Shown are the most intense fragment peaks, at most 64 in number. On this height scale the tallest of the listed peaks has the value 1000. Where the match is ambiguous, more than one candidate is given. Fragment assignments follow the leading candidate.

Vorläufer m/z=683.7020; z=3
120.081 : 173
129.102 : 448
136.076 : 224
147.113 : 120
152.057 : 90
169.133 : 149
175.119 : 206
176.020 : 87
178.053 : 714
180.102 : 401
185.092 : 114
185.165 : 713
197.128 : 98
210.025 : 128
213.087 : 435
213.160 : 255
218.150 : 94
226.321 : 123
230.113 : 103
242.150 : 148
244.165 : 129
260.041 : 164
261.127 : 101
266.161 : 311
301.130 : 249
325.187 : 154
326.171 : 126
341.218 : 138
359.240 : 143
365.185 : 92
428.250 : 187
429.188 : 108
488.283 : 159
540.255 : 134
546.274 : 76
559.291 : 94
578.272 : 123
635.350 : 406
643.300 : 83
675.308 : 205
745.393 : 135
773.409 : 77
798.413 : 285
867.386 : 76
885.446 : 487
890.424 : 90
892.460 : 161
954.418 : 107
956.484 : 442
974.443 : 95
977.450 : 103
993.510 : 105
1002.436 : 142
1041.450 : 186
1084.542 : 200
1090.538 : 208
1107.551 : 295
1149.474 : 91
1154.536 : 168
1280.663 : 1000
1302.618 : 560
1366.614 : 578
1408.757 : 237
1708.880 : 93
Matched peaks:
m/z 120.081: F immonium
m/z 136.076: Y immonium
m/z 175.119: y1+
m/z 185.165: a2+
m/z 213.160: b2+
m/z 325.187: internal PVQ
m/z 341.218: b3+
m/z 359.240: y3+
m/z 429.188: internal QYH
m/z 488.283: y4+
m/z 635.350: y5+
m/z 773.409: y13++
m/z 798.413: y6+
m/z 885.446: y7+
m/z 956.484: y8+
m/z 1084.542: y9+
m/z 1280.663: y11+
m/z 1408.757: y12+
m/z 1708.880: y14+
Peptide call: VLQYHKPVQASYFEALR - firm, 99%
Calculated monoisotopic mass: 2048.0843 Da; Cleavages seen: 13 of 16; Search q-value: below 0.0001; Protein match: Diphosphoinositol polyphosphate phosphohydrolase 1 (Nudt3, Q566C7); Taxon: Rattus norvegicus; Residues the ladder does not order: V1-L2, P7-V8, A15-L16
Looks chimeric with: IM[+15.9949]NTFSVMPSPK/2 at m/z 684.34, with y1+ 147.113, y2+ 244.165, b2+ 261.127, y4+ 428.250, y5+ 559.291, y7+ 745.393, y8+ 892.460, y9+ 993.510, y10+ 1107.551

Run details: Organism: Rattus norvegicus. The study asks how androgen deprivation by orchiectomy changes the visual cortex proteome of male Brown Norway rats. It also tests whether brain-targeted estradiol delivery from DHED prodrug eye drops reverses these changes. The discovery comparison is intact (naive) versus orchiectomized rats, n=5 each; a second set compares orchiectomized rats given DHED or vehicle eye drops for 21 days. Recorded for this sample: strain: Brown Norway; material: visual cortex. Cleavage enzyme: trypsin. The peptides were measured on Orbitrap Exploris 480.